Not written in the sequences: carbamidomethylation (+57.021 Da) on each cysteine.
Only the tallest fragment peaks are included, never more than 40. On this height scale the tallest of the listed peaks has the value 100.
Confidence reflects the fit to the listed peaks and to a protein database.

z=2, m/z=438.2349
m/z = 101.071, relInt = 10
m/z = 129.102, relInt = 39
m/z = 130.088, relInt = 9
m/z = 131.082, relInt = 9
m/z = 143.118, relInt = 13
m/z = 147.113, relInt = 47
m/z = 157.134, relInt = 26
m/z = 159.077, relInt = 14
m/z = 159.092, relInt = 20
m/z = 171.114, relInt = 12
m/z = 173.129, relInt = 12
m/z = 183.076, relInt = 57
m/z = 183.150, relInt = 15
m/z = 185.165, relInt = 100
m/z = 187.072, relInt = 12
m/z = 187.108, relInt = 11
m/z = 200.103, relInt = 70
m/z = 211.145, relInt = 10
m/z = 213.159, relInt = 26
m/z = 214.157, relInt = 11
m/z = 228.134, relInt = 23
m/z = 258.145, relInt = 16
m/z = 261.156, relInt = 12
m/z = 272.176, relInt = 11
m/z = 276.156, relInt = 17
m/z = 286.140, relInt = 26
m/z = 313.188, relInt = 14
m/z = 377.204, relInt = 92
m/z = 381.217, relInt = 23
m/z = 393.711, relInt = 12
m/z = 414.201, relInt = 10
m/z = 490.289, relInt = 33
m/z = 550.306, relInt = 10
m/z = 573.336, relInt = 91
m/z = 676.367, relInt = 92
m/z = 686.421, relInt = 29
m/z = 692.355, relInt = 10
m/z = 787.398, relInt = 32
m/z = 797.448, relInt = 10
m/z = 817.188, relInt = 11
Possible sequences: {"AQWITEK": "very high"}
Modified residues: none
Calculated mass: 874.4549 Da
Error: +0.4 ppm
Intensity explained: 50%
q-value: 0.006
Fragment matches: y3 = 377.204, y5 = 676.367, b2 = 200.103, b2-NH3 = 183.076, y1 = 147.113, y1-H2O = 129.102, y4 = 490.289, y6-NH3 = 787.398, immonium W = 159.092, y2 = 276.156, y2-H2O = 258.145, y6-H2O^2 = 393.711, immonium Q = 101.071, y1-NH3 = 130.088

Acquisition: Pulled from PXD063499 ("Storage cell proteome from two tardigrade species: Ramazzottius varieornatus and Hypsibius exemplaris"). Organisms in this study: Ramazzottius varieornatus and Hypsibius exemplaris. Two tardigrade species with different desiccation tolerance were compared by proteomics of their isolated storage cells, aiming to identify protein differences that could explain the tolerance disparity. Storage cells were isolated from starved adult animals of each species. Sample conditions: material: storage cells; treatment: starved 48 h. Proteins were cut into peptides with trypsin. MS/MS on Orbitrap Exploris 480, fragmentation by HCD.